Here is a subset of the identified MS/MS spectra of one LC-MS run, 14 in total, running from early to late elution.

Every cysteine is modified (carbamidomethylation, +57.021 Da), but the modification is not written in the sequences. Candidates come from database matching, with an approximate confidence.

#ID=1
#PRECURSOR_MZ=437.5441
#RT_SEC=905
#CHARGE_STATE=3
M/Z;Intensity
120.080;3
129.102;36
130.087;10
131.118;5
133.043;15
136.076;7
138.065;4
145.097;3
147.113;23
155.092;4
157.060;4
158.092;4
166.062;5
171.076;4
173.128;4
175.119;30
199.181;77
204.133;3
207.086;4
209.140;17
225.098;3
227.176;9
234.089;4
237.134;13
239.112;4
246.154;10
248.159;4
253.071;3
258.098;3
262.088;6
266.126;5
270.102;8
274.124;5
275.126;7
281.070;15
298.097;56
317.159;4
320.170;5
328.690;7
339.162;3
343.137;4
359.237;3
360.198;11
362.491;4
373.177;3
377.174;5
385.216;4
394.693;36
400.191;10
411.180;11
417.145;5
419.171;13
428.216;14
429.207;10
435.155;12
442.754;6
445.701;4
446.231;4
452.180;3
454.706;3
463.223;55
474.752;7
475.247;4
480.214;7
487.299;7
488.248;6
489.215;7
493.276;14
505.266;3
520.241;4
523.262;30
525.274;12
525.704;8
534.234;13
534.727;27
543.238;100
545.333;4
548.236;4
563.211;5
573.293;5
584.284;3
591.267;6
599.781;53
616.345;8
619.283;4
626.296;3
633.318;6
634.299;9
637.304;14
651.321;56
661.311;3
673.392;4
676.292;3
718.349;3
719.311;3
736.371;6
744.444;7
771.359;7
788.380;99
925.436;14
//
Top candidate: TCTGM(+15.99)KEQLAR (confidence 0.90)
Observed mass: 1309.610 Da
Interpreted peaks:
175.119  y1
246.154  y2
359.237  y3
487.299  y4
616.345  y5
744.444  y6
474.752  y8^2
525.274  y9^2
262.088  b2
158.092  y1-NH3
442.754  y8-CH4SO^2
493.276  y9-CH4SO^2
234.089  a2
133.043  imm. C(cam)
Likely interfering peptide: LICHHQYNAR, charge 3, m/z 437.88; its peaks: b2 227.176, y3 360.198, y4 523.262, y5 651.321, y6 788.380, y7 925.436

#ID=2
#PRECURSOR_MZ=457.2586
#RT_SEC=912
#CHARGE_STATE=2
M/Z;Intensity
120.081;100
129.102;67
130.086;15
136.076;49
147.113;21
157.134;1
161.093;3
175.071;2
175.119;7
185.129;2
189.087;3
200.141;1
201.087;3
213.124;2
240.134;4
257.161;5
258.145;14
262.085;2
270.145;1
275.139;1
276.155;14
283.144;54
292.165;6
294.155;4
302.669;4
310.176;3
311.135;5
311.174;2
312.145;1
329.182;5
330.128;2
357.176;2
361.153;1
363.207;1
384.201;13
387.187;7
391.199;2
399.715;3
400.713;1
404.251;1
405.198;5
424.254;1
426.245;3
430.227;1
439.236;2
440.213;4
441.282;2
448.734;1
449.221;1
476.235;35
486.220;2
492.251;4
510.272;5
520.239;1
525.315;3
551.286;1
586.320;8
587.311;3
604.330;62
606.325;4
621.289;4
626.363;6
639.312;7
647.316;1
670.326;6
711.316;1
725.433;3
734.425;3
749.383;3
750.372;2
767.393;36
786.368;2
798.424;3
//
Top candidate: TSVTVAAHK (confidence 0.95)
Observed mass: 912.503 Da
Interpreted peaks:
147.113  y1
426.245  y4
525.315  y5
626.363  y6
725.433  y7
189.087  b2
767.393  b8
384.201  b8^2
129.102  y1-H2O
130.086  y1-NH3
270.145  b3-H2O
161.093  a2
Likely interfering peptide: FYKAEEK, charge 2, m/z 457.73; its peaks: y2 276.155, y3 405.198, b3 439.236, y4 476.235, b4 510.272, y5 604.330, b5 639.312

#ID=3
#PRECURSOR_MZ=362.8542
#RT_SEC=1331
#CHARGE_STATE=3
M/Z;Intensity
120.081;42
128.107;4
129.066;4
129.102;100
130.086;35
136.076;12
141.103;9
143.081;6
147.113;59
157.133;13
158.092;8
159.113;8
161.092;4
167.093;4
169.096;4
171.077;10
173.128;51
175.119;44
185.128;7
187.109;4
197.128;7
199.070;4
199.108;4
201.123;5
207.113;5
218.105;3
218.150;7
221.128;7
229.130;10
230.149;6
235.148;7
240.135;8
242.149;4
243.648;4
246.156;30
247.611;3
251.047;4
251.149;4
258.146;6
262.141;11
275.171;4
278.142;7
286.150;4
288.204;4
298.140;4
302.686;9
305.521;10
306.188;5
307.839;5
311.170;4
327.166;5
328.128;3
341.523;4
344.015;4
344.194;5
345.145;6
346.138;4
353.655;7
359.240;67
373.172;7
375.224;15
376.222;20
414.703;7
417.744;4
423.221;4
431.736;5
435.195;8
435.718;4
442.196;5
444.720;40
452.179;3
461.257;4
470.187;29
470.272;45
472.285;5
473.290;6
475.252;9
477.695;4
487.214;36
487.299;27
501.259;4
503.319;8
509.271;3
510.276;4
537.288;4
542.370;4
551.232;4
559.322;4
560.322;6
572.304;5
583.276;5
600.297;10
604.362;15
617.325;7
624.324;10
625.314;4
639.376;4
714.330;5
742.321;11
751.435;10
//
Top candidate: M(+15.99)STFTKLDK (confidence 0.99)
Observed mass: 1085.541 Da
Interpreted peaks:
147.113  y1
262.141  y2
375.224  y3
503.319  y4
604.362  y5
302.686  y5^2
751.435  y6
376.222  y6^2
251.149  y6^3
129.102  y1-H2O
130.086  y1-NH3
243.648  y4-NH3^2
417.744  y7-H2O^2
461.257  y8-H2O^2
171.077  b2-CH4SO
341.523  precursor-CH4SO^3
120.081  imm. F
Likely interfering peptide: KEDNLQLAR, charge 3, m/z 362.87; its peaks: y1 175.119, y2 246.156, b2 258.146, y3 359.240, b3 373.172, b4 487.214, y4 487.299, b5 600.297

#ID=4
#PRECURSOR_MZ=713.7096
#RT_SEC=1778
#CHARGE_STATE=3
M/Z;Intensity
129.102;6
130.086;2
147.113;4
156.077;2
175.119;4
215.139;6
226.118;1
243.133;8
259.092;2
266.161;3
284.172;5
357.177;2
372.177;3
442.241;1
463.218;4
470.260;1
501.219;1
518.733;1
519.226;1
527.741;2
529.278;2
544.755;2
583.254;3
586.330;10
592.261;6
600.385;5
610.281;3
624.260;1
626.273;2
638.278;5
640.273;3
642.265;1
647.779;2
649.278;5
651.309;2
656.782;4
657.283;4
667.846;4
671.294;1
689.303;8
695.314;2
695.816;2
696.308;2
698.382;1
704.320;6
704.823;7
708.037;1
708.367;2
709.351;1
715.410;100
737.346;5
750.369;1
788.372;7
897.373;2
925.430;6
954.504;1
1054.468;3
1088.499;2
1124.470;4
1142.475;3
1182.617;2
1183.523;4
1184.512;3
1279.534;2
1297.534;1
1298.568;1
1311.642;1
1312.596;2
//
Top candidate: IENPRGSISIDENKPVTNR (confidence 0.90)
Observed mass: 2138.107 Da
Interpreted peaks:
175.119  y1
586.330  y5
243.133  b2
357.177  b3
954.504  b9
1182.617  b11
1311.642  b12
470.260  y8-H2O^2
737.346  b7-NH3
215.139  a2
708.037  precursor-NH3^3
708.367  precursor-NH3^3 iso1

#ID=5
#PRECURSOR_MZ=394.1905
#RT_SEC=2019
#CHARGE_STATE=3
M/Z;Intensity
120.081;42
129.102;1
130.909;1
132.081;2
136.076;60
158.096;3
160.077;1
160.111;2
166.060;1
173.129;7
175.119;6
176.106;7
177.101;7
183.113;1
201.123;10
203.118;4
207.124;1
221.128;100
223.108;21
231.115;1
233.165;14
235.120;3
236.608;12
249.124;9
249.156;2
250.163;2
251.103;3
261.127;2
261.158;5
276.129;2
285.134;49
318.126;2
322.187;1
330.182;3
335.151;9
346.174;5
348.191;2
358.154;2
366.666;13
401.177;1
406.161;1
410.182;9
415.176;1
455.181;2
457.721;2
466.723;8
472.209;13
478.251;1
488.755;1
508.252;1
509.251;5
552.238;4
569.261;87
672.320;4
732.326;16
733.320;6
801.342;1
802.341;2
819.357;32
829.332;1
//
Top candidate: TFLSYPHCR (confidence 0.99)
Observed mass: 1179.550 Da
Interpreted peaks:
175.119  y1
335.151  y2
472.209  y3
236.608  y3^2
569.261  y4
285.134  y4^2
732.326  y5
366.666  y5^2
819.357  y6
410.182  y6^2
466.723  y7^2
249.124  b2
318.126  y2-NH3
455.181  y3-NH3
552.238  y4-NH3
358.154  y5-NH3^2
801.342  y6-H2O
401.177  y6-H2O^2
457.721  y7-H2O^2
231.115  b2-H2O
221.128  a2
173.129  LS-CO internal
183.113  LS-H2O internal
201.123  LS internal
207.124  PH-CO internal
223.108  SY-CO internal
233.165  FL-CO internal
235.120  PH internal
251.103  SY internal
261.158  FL internal
330.182  FLS-H2O internal
348.191  FLS internal
120.081  imm. F
136.076  imm. Y

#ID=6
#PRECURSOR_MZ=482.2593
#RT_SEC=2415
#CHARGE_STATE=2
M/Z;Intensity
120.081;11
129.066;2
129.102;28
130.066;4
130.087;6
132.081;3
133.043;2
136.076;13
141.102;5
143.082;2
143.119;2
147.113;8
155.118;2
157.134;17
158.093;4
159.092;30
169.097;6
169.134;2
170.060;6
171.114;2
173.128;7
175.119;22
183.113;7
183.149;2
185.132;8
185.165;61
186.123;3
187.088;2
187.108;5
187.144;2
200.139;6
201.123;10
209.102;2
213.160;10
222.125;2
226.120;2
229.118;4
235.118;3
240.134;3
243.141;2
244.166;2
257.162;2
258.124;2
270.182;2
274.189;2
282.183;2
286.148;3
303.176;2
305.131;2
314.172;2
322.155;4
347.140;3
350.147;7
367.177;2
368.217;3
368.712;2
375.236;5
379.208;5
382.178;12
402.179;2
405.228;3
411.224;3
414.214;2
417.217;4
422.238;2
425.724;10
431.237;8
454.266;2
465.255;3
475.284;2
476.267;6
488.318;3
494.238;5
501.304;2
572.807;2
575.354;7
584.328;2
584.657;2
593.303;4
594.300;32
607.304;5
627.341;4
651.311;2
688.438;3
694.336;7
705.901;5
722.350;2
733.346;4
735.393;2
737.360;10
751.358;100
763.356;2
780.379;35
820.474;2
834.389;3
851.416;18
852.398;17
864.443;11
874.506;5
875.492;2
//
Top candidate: VIGSMAMVR (confidence 0.99)
Observed mass: 962.504 Da
Interpreted peaks:
175.119  y1
274.189  y2
405.228  y3
476.267  y4
607.304  y5
694.336  y6
751.358  y7
864.443  y8
213.160  b2
270.182  b3
158.093  y1-NH3
257.162  y2-NH3
733.346  y7-H2O
367.177  y7-H2O^2
185.165  a2
347.140  GSMA internal
Likely interfering peptide: AGTVNKGELSISLR, charge 3, m/z 482.28; its peaks: b2 129.066, y3 375.236, y4 488.318, y5 575.354, y6 688.438

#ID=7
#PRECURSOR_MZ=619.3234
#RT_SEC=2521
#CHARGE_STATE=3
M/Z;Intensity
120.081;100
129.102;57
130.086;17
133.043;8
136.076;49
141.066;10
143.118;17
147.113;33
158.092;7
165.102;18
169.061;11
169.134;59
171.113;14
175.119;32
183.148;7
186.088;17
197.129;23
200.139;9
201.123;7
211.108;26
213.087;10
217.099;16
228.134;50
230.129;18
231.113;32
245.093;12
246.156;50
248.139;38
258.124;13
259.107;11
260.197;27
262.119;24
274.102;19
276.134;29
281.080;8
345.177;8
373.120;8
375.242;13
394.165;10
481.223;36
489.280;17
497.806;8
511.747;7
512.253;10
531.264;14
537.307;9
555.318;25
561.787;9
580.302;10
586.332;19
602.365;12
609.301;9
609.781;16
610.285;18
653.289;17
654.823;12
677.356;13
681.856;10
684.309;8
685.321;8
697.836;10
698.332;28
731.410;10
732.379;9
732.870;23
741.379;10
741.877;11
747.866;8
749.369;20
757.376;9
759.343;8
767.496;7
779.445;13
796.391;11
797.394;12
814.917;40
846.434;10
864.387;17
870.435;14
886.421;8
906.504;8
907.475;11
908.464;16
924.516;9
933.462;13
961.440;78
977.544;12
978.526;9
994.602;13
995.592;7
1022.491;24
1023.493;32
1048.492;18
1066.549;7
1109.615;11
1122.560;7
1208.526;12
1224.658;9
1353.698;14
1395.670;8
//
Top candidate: VQFQEDDGGIKEHILK (confidence 0.99)
Observed mass: 1854.948 Da
Interpreted peaks:
147.113  y1
260.197  y2
994.602  y9
497.806  y9^2
555.318  y10^2
1224.658  y11
1353.698  y12
677.356  y12^2
741.379  y13^2
814.917  y14^2
228.134  b2
129.102  y1-H2O
130.086  y1-NH3
732.379  y13-H2O^2
732.870  y13-NH3^2
870.435  y15-NH3^2
211.108  b2-NH3
200.139  a2
120.081  imm. F
741.877  y13^2 iso1

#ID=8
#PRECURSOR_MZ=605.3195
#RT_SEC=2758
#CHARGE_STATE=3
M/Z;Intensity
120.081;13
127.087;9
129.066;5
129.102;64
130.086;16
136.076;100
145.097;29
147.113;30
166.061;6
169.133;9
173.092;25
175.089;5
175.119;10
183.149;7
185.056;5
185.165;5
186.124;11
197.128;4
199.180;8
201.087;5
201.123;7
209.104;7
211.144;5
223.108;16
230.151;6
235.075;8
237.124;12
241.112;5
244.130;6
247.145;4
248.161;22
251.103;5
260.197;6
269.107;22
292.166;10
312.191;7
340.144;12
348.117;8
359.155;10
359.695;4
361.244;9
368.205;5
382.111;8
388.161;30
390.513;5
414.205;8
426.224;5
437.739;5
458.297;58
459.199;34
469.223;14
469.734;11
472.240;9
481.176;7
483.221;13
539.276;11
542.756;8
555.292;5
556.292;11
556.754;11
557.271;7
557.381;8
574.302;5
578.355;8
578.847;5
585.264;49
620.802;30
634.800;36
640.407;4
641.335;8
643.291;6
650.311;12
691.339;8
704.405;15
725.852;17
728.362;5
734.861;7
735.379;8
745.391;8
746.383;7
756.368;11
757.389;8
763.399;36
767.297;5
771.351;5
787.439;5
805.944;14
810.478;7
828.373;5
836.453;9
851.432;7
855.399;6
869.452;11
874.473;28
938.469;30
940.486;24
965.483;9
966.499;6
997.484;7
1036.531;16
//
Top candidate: YKTEQLISM(+15.99)M(+15.99)VPITK (confidence 0.99)
Observed mass: 1812.937 Da
Interpreted peaks:
147.113  y1
248.161  y2
361.244  y3
458.297  y4
704.405  y6
851.432  y7
426.224  y7^2
938.469  y8
469.734  y8^2
292.166  b2
650.311  b5
763.399  b6
129.102  y1-H2O
130.086  y1-NH3
230.151  y2-H2O
640.407  y6-CH4SO
787.439  y7-CH4SO
874.473  y8-CH4SO
437.739  y8-CH4SO^2
574.302  y10-NH3^2
745.391  b6-H2O
312.191  PIT internal
359.155  TEQ internal
382.111  SM(+15.99)M(+15.99) internal
472.240  TEQL internal
481.176  SM(+15.99)M(+15.99)V internal
136.076  imm. Y

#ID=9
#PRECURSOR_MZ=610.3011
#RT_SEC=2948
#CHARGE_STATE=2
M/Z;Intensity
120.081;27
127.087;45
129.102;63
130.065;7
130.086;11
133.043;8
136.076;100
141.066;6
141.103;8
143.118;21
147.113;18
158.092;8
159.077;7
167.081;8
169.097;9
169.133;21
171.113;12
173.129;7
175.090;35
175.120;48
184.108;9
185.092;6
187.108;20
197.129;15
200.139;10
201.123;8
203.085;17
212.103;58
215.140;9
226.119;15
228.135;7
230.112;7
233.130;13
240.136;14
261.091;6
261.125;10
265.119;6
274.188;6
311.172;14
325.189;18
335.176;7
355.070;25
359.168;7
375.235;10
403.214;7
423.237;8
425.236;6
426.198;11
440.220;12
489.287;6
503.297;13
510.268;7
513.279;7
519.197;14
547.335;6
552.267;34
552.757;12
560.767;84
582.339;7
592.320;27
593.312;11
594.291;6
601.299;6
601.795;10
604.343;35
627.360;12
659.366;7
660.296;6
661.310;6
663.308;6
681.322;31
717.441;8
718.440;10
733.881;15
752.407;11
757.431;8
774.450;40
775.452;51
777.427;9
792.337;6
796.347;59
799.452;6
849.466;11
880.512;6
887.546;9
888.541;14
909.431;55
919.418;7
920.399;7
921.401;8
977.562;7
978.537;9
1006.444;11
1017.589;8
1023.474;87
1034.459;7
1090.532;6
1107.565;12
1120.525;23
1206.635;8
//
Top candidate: VPNLDEETFR (confidence 0.99)
Observed mass: 1218.588 Da
Interpreted peaks:
175.120  y1
423.237  y3
681.322  y5
796.347  y6
909.431  y7
1023.474  y8
1120.525  y9
560.767  y9^2
197.129  b2
311.172  b3
158.092  y1-NH3
663.308  y5-H2O
1006.444  y8-NH3
169.133  a2
601.299  precursor-H2O^2
601.795  precursor-NH3^2
325.189  PNL internal
120.081  imm. F

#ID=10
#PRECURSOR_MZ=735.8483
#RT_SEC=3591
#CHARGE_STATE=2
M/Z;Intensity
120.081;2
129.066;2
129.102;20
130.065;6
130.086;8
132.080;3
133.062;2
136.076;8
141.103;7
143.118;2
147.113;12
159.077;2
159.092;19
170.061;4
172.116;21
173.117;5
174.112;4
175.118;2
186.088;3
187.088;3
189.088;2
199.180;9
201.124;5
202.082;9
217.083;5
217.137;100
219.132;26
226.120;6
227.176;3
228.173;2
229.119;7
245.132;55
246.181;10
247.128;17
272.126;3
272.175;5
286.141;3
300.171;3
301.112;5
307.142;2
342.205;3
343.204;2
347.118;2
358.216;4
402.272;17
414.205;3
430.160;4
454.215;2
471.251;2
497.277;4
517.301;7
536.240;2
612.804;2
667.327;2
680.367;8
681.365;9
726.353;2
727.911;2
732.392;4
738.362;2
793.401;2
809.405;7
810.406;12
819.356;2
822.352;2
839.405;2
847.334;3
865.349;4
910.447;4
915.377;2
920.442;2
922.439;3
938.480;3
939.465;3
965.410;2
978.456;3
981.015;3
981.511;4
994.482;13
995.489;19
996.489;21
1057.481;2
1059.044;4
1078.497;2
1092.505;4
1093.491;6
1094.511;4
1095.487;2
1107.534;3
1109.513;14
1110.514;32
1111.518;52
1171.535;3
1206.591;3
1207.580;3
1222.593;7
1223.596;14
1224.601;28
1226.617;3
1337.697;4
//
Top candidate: LWNM(+15.99)ATANVFCK (confidence 0.90)
Observed mass: 1469.682 Da
Interpreted peaks:
147.113  y1
307.142  y2
454.215  y3
667.327  y5
738.362  y6
839.405  y7
910.447  y8
1057.481  y9
1171.535  y10
300.171  b2
414.205  b3
129.102  y1-H2O
130.086  y1-NH3
1107.534  y10-CH4SO
272.175  a2
120.081  imm. F
159.092  imm. W

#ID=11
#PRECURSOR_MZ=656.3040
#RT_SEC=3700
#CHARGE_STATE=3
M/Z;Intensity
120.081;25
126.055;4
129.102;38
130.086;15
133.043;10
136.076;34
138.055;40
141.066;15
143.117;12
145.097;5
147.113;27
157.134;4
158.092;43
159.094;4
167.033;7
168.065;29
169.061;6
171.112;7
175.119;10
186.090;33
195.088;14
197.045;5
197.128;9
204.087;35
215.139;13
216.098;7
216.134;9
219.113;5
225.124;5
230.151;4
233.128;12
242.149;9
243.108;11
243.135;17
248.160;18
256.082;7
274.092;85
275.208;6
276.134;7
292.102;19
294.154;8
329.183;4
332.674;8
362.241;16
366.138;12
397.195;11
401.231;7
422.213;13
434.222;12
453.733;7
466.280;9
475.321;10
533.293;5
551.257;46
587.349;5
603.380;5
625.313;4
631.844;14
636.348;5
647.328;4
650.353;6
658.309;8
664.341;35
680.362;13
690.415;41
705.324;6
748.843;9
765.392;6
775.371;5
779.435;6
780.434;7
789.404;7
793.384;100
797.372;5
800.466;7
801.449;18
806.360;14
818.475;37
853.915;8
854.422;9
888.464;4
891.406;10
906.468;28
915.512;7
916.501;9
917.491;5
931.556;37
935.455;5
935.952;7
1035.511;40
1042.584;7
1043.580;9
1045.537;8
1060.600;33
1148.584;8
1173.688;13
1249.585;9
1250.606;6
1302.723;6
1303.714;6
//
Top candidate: NAGLDSCGFEHVFVGETK (confidence 0.99)
Observed mass: 1965.890 Da
Interpreted peaks:
147.113  y1
248.160  y2
434.222  y4
533.293  y5
680.362  y6
779.435  y7
916.501  y8
1045.537  y9
625.313  y11^2
705.324  y12^2
748.843  y13^2
806.360  y14^2
891.406  y16^2
186.090  b2
243.108  b3
129.102  y1-H2O
130.086  y1-NH3
230.151  y2-H2O
169.061  b2-NH3
158.092  a2
120.081  imm. F
133.043  imm. C(cam)
159.094  a2 iso1
Likely interfering peptide: HGVQELEIELQSQLSKK, charge 3, m/z 656.02; its peaks: b2 195.088, y2 275.208, b3 294.154, y3 362.241, b4 422.213, y4 475.321, b5 551.257, y5 603.380, b6 664.341, y6 690.415, b7 793.384, y7 818.475, b8 906.468, y8 931.556, b9 1035.511, y9 1060.600, y10 1173.688, y11 1302.723

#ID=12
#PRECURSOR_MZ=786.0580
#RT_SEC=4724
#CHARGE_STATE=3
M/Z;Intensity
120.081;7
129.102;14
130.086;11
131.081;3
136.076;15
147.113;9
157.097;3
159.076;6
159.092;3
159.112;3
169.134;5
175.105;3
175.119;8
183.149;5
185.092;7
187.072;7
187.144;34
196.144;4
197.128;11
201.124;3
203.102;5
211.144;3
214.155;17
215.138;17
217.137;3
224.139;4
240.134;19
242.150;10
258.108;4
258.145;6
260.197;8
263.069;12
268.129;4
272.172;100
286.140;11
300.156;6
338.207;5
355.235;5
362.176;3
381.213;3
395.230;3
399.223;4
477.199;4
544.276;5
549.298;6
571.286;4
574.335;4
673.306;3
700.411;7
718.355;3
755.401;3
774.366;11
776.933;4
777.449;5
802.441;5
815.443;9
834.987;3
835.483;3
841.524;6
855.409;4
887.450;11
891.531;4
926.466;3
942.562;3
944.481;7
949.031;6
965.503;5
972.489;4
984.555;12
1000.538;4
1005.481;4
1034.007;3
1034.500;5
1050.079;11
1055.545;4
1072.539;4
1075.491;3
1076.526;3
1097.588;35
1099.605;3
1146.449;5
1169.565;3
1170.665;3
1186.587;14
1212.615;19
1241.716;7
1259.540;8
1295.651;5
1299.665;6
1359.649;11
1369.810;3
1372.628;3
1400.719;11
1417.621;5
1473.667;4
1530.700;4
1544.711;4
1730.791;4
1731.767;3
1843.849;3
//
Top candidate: QLLGEATIICDSSLHFSPDPR (confidence 0.99)
Observed mass: 2355.152 Da
Interpreted peaks:
175.119  y1
272.172  y2
571.286  y5
718.355  y6
855.409  y7
1417.621  y12
1530.700  y13
242.150  b2
355.235  b3
224.139  b2-H2O
338.207  b3-NH3
395.230  b4-NH3
1034.007  b19-H2O^2
1034.500  b19-NH3^2
214.155  a2
258.108  GEA internal
300.156  LGE internal
120.081  imm. F
Likely interfering peptide: ASVMADIDALKADITPKQVELK, charge 3, m/z 786.10; its peaks: y1 147.113, b2 159.076, b3 258.145, y2 260.197, y8 942.562, y11 1241.716, y12 1369.810

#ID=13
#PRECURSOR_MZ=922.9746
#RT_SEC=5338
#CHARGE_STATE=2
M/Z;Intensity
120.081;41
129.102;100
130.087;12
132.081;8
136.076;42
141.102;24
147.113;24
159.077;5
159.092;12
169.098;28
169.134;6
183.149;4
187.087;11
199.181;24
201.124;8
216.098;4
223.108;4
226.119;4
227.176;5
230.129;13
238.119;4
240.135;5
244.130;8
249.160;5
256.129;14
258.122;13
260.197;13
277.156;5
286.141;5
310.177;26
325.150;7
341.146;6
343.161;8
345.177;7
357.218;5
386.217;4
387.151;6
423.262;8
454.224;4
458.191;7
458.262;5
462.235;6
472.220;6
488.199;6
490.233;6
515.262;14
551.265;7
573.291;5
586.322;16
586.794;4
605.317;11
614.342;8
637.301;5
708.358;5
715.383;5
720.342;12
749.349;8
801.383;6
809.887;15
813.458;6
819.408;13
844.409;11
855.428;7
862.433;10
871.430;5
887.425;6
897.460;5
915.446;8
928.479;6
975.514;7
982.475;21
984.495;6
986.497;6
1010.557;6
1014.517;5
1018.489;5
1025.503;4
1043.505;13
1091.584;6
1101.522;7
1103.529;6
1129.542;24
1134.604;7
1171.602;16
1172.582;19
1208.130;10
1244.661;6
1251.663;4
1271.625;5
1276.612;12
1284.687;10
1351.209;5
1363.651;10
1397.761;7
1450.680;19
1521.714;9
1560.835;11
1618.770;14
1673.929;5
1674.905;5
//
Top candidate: LIPASSFFYVDSEELK (confidence 0.90)
Observed mass: 1843.935 Da
Interpreted peaks:
147.113  y1
260.197  y2
605.317  y5
720.342  y6
819.408  y7
982.475  y8
1129.542  y9
1276.612  y10
1363.651  y11
1450.680  y12
1521.714  y13
1618.770  y14
809.887  y14^2
227.176  b2
129.102  y1-H2O
130.087  y1-NH3
199.181  a2
238.119  PAS-H2O internal
256.129  PAS internal
343.161  PASS internal
490.233  PASSF internal
637.301  PASSFF internal
120.081  imm. F
136.076  imm. Y

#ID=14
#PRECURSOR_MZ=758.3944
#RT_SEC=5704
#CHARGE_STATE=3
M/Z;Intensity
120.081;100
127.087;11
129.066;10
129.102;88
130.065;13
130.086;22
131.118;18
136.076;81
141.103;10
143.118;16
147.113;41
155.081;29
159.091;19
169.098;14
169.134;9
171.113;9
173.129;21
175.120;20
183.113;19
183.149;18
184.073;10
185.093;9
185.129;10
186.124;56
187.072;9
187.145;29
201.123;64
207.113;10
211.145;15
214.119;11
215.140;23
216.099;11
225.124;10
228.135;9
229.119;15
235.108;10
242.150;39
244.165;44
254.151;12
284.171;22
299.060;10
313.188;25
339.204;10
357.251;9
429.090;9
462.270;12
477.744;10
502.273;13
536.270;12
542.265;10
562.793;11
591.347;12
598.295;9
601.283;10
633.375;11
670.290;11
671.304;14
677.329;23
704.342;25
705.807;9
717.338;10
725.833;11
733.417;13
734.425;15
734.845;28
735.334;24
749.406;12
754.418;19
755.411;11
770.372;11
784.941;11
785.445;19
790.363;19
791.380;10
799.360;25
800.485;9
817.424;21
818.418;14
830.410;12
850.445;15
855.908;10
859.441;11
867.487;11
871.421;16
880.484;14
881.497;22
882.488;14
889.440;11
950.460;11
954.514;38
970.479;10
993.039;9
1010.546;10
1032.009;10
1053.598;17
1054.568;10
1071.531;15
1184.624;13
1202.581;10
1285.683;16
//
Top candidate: VTATGTGEATVTMVSLYYALPK (confidence 0.99)
Observed mass: 2272.161 Da
Interpreted peaks:
147.113  y1
244.165  y2
357.251  y3
591.347  y5
754.418  y6
867.487  y7
954.514  y8
1053.598  y9
1184.624  y10
1285.683  y11
201.123  b2
717.338  b8
889.440  b10
129.102  y1-H2O
130.086  y1-NH3
183.113  b2-H2O
254.151  b3-H2O
770.372  b9-H2O
871.421  b10-H2O
970.479  b11-H2O
1071.531  b12-H2O
1202.581  b13-H2O
173.129  a2
216.099  GTG internal
136.076  imm. Y

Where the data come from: The specimen is from Dicentrarchus labrax. Proteins were subjected to digestion with trypsin. The data come from Orbitrap Exploris 480.